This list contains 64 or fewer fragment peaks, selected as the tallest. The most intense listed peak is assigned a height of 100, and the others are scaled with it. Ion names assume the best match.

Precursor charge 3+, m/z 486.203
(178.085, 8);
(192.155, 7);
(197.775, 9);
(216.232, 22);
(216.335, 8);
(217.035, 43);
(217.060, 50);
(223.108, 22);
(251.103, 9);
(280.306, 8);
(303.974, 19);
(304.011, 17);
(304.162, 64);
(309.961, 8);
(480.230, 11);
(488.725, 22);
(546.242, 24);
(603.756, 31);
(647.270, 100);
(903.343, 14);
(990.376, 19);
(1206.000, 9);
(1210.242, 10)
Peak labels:
304.16	y2 +ER
488.73	y8^2
546.24	y9^2 +D
603.76	y10^2 +D
647.27	y11^2 +S
251.10	b2 +YS
223.11	a2
Hits:
1. YSDDGNRETDER, 90%
Chemical formula: C56H85N19O27
Explained intensity: 51%
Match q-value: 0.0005
Organism: Bos taurus
Measured neutral mass: 1455.587 Da

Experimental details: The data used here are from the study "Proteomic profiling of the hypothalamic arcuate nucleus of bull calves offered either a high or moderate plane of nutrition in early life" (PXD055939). This sample is of Bos taurus origin. Cleaved with trypsin. Fragmentation: HCD; instrument: Q Exactive HF.